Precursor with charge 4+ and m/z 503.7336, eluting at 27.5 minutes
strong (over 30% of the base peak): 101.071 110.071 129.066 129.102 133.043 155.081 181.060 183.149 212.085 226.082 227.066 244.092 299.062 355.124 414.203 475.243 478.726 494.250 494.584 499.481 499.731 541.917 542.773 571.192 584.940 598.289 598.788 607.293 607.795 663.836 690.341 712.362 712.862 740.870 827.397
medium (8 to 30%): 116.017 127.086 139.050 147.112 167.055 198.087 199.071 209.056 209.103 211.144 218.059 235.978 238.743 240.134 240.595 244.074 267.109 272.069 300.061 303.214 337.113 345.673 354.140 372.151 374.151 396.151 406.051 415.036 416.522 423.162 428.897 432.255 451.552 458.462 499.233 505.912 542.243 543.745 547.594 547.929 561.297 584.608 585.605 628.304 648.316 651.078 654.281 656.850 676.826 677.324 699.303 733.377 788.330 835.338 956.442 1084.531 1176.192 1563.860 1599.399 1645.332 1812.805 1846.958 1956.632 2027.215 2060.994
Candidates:
- QDQC[Carbamidomethyl]GPLEKQ[Deamidated]HEEERK, 99%
Mods: carbamidomethylation on C4 and deamidation on Q10 | Elemental formula: C81H130N26O32S | Calculated monoisotopic mass: 2010.9065 Da | Error: -0.6 ppm | Explained intensity: 63% | Backbone bonds with an ion: 14 of 15 | Observed mass: 2010.905 Da
Peak annotations: y10++ at 663.836, y12+++ iso1 at 494.584, b2-NH3 at 227.066, imm. H at 110.071, y1-H2O at 129.102, y12+++ at 494.250, precursor-NH3++++ iso1 at 499.731, GP internal at 155.081, precursor-NH3++++ at 499.481, b3-NH3 at 355.124, a1 at 101.071, y11++ iso1 at 712.862, y5 at 690.341, y11+++ at 475.243, y9-H2O++ iso1 at 598.788, y11++ at 712.362, imm. C(cam) at 133.043, y6++ at 414.203, y8++ at 542.773, PL-CO internal at 183.149, y12++ at 740.870, y9++ at 607.293, b2 at 244.092, b2-H2O at 226.082, y9-H2O++ at 598.289, y7++ at 478.726, b5-H2O at 571.192, y6 at 827.397, y4 at 561.297, y13+++ iso1 at 547.929, b3-H2O at 354.140, y2 at 303.214, y3 at 432.255, y5++ at 345.673, Q[Deamidated]HE internal at 396.151, Q[Deamidated]H internal at 267.109, y13+++ at 547.594, precursor-H2O++++ at 499.233, y1 at 147.112, b3 at 372.151, y7 at 956.442, PL internal at 211.144, GP-CO internal at 127.086, y8 at 1084.531, C[Carbamidomethyl]G internal at 218.059

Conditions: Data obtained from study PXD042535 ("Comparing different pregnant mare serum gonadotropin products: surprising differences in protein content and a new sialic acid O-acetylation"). The sample was prepared from Equus caballus. The study compares the protein composition and the site-specific N-glycosylation of four commercial pregnant mare serum gonadotropin (equine chorionic gonadotropin) products by proteomics. Each product is one run, analysed for protein identification and glycopeptides. Conditions of this sample: material: pregnant mare serum gonadotropin product; product: company D. The peptides come from proteins digested with trypsin. Spectra were acquired on Q Exactive.